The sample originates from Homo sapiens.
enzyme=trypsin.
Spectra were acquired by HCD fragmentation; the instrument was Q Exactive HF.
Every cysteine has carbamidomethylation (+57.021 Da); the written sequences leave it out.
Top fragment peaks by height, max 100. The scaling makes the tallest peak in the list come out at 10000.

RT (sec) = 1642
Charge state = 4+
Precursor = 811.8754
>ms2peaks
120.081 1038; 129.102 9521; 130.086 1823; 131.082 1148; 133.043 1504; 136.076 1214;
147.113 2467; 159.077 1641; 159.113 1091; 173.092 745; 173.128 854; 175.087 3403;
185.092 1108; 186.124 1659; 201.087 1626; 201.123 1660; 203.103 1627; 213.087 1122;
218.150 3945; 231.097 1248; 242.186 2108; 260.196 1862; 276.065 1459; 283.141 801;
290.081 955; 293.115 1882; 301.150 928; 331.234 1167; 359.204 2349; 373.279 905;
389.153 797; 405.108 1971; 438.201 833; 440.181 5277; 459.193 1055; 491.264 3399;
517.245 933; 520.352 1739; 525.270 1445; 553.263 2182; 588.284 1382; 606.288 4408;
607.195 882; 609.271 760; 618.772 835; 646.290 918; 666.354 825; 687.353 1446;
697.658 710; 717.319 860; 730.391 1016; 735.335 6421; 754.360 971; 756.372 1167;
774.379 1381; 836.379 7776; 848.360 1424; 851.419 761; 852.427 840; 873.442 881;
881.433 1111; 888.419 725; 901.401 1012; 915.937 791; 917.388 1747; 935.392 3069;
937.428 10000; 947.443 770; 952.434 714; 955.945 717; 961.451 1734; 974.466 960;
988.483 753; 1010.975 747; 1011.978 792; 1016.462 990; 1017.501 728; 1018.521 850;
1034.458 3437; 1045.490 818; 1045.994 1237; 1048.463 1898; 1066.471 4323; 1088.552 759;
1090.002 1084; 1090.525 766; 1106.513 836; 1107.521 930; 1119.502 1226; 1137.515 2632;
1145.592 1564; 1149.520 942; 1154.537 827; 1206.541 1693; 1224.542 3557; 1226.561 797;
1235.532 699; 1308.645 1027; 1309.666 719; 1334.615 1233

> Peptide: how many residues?
The peptide has 28 residues.

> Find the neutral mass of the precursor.
3243.472 Da [(m/z − 1.00728) × 4].

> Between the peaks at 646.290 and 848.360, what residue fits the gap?
With a residue mass of 202.074, tryptophan (W) with oxidation matches the gap of 202.070.

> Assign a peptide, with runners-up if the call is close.
LKCDEW[Oxidation]SVNSVGKIECVSAETTEDCIAK
Conf.: good

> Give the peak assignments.
129.102 (y1-H2O), 130.086 (y1-NH3), 131.082 (int. SA-CO), 133.043 (C(cam) immonium), 147.113 (y1), 159.077 (int. SA), 173.092 (int. AE-CO), 185.092 (int. TT-H2O), 186.124 (int. GK), 201.087 (int. AE), 201.123 (y2-NH3), 203.103 (int. TT), 213.087 (int. ET-H2O), 218.150 (y2), 231.097 (int. ET), 242.186 (b2), 276.065 (int. CD), 283.141 (int. SVN-H2O), 290.081 (int. EC), 301.150 (int. SVN), 331.234 (y3), 405.108 (int. CDE), 459.193 (b7-H2O(2+)), 491.264 (y4), 517.245 (b4), 588.284 (y5-H2O), 606.288 (y5), 609.271 (b10-H2O(2+)), 646.290 (b5), 717.319 (y6-H2O), 735.335 (y6), 836.379 (y7), 848.360 (b6), 881.433 (b15(2+)), 917.388 (b7-H2O), 935.392 (b7), 937.428 (y8), 947.443 (y17-NH3(2+)), 952.434 (b16-H2O(2+)), 955.945 (y17(2+)), 961.451 (b16(2+)), 1010.975 (b17(2+)), 1016.462 (b8-H2O), 1034.458 (b8), 1045.490 (b18-H2O(2+)), 1045.994 (b18-NH3(2+)), 1048.463 (y9-H2O), 1066.471 (y9), 1090.002 (b19(2+)), 1119.502 (y10-H2O), 1137.515 (y10), 1154.537 (b20(2+)), 1206.541 (y11-H2O), 1224.542 (y11), 1235.532 (b10), 1334.615 (b11)

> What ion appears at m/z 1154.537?
mz=1154.537; ion=b20(2+); description=the first 20 residues (LKCDEWSVNSVGKIECVSAE), charge 2+

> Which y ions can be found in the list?
y1, y2, y3, y4, y5, y6, y7, y8, y9, y10, y11 and y17.

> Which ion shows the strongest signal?
The annotation at m/z 937.428 is y8, which stands for the last 8 residues (TTEDCIAK), charge 1+.

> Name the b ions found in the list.
b2, b4, b5, b6, b7, b8, b10, b11, b15, b16, b17, b19 and b20.